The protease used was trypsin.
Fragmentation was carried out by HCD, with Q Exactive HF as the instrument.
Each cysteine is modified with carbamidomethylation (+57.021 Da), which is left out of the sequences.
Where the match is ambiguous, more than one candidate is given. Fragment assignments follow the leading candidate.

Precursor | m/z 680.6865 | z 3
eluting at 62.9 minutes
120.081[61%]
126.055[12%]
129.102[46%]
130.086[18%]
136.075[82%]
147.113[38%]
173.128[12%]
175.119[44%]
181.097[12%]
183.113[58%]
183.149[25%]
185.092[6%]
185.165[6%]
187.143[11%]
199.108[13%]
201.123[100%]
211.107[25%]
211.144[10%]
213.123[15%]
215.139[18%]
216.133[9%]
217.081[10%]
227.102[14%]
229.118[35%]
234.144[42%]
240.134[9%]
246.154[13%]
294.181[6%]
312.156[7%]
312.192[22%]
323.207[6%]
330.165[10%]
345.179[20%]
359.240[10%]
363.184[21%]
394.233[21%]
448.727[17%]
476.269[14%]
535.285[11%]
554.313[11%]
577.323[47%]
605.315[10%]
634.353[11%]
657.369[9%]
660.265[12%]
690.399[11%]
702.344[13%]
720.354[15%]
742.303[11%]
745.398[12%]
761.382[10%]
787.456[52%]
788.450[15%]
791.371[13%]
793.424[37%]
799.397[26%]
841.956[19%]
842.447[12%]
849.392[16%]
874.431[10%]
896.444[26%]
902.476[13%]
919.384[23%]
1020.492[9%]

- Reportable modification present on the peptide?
  Modifications to report: none.

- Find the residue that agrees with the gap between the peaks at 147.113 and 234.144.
  With a residue mass of 87.032, serine (S) matches the gap of 87.031.

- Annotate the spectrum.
  - 147.11: y1
- 234.14: y2
- 363.18: y3
- 476.27: y4
- 577.32: y5
- 690.40: y6
- 787.46: y7
- 394.23: y7 2+
- 902.48: y8
- 793.42: y14 2+
- 841.96: y15 2+
- 229.12: b2
- 129.10: y1-H2O
- 130.09: y1-NH3
- 216.13: y2-H2O
- 345.18: y3-H2O
- 211.11: b2-H2O
- 874.43: b8-H2O
- 201.12: a2
- 330.17: a3
- 183.15: internal PI-CO
- 187.14: internal IT-CO
- 199.11: internal EP-CO
- 211.14: internal PI
- 215.14: internal IT
- 217.08: internal ES
- 227.10: internal EP
- 294.18: internal PIT-H2O
- 312.19: internal PIT
- 323.21: internal PPK
- 535.29: internal PPPKD
- 554.31: internal PITIE
- 634.35: internal PPPKDV
- 702.34: internal PKDVFD
- 120.08: imm(F)

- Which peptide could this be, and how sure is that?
  EVEPPPKDVFDPITIESK (99%)

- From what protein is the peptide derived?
  Armadillo repeat-containing protein 3 (Armc3, A2AU72), residues 8 to 25.

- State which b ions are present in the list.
  b2.

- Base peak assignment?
  It is a2 at m/z 201.123: the first 2 residues (EV), charge 1+, minus CO.

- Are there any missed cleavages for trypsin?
  1, after K7.